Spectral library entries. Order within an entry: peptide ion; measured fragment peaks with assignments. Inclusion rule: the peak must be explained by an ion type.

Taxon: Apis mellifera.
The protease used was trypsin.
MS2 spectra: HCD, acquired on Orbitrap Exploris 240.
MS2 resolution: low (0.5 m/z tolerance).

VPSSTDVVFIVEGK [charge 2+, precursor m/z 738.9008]
129.15 91 y1-H2O
147.21 90 y1
169.18 97 a2
197.19 70 b2
204.20 100 y2
333.24 60 y3
343.22 32 a4
353.23 33 b4-H2O
432.28 93 y4
472.18 32 b5
545.32 51 y5
559.37 31 a6
587.32 33 b6
668.39 35 b7-H2O
692.38 43 y6
Estimated confidence: 99%

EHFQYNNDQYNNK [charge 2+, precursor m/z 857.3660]
136.21 19 imm(Y)
147.19 10 y1
239.22 11 a2
244.22 11 y2-NH3
249.17 80 b2-H2O
261.18 24 y2
267.20 100 b2
358.19 13 y3-NH3
375.26 21 y3
376.23 8 y3 13C
396.24 21 b3-H2O
414.27 44 b3
514.34 5 a4
524.29 21 b4-H2O
538.26 14 y4
542.29 10 b4
649.32 10 y5-NH3
666.31 7 y5
895.50 5 y7
1009.54 5 y8
1031.43 5 b8-NH3
Estimated confidence: 99%

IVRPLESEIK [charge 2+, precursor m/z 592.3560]
129.16 41 y1-H2O
130.13 42 y1-NH3
147.19 61 y1
185.26 18 a2
213.18 12 b2
242.17 9 y2-H2O
260.20 41 y2
369.32 19 b3
708.51 20 b6
777.52 8 b7-H2O
795.57 19 b7
815.52 9 y7
896.63 39 a8
924.60 100 b8
925.55 40 b8 13C
1009.70 15 a9
1037.68 12 b9
1038.60 7 b9 13C
Estimated confidence: 99%